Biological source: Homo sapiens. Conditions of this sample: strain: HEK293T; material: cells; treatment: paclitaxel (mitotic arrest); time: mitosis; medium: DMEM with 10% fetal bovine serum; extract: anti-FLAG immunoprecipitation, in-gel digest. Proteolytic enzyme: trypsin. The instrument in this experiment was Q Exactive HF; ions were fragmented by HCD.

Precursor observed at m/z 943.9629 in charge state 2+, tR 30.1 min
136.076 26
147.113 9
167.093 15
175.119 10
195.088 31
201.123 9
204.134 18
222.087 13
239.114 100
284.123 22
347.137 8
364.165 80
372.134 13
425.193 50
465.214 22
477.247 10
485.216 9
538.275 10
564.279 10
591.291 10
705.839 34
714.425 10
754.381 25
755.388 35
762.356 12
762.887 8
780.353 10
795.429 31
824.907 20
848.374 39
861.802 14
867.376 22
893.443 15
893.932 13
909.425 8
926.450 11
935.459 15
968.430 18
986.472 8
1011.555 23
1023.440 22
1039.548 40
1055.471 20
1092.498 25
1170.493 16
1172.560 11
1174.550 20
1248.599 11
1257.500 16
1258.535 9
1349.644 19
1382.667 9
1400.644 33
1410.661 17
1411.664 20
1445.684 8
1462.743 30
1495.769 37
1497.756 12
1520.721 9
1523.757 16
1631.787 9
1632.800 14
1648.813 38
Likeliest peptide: THWLTRPFPC[Carbamidomethyl]NIC[Carbamidomethyl]GK
Confidence: almost certain
Elemental formula: C84H127N25O21S2; Monoisotopic mass: 1885.9080 Da; Mass error: +1.7 ppm; Bond coverage: 12 of 14; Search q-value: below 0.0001; Species: Homo sapiens; Precursor neutral mass: 1885.911 Da
Ion assignments:
  147.113 y1
  204.134 y2
  239.114 b2
  347.137 y3-NH3
  364.165 y3
  372.134 internal PC[Carbamidomethyl]N
  425.193 b3
  477.247 y4
  485.216 internal PC[Carbamidomethyl]NI
  538.275 b4
  591.291 y5
  705.839 b11++
  795.429 b6
  824.907 y13++
  848.374 y7
  893.443 y14++
  1011.555 a8
  1039.548 b8
  1092.498 y9
  1248.599 y10
  1349.644 y11
  1410.661 b11
  1411.664 b11 iso1
  1495.769 a12
  1523.757 b12
  1631.787 y13-NH3
  1632.800 y13-NH3 iso1
  1648.813 y13